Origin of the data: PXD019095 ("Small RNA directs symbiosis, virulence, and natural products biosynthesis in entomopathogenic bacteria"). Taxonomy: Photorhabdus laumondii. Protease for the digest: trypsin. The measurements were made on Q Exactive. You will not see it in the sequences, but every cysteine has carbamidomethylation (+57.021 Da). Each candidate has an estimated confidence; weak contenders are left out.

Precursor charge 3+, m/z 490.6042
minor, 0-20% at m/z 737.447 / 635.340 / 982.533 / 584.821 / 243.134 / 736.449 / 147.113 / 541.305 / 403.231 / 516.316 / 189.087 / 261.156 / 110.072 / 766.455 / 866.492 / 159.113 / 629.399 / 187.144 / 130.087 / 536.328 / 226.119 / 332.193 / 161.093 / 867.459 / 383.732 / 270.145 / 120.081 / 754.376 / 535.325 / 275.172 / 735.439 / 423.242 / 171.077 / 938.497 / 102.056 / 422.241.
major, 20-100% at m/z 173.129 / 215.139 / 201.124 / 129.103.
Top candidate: SLTSVSEHLLAANK - 0.99
Molecular formula: C63H108N18O22
Calculated mass: 1468.7886 Da
Precursor mass error: +1.5 ppm
Share of listed intensity explained: 75%
Backbone bonds with an ion: 11 of 13
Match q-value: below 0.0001
Protein's organism: Photorhabdus laumondii
Observed mass: 1468.791 Da
Order not fixed by the main ion series: S1-L2, S6-E7
Identified fragments: 147.113: y1, 261.156: y2, 332.193: y3, 403.231: y4, 516.316: y5, 629.399: y6, 766.455: y7, 383.732: y7^2, 982.533: y9, 541.305: y10^2, 584.821: y11^2, 635.340: y12^2, 201.124: b2, 129.103: y1-H2O, 130.087: y1-NH3, 173.129: a2, 161.093: int. TS-CO, 171.077: int. TS-H2O, 187.144: int. LT-CO, 189.087: int. TS, 215.139: int. LT, 102.056: immonium E, 110.072: immonium H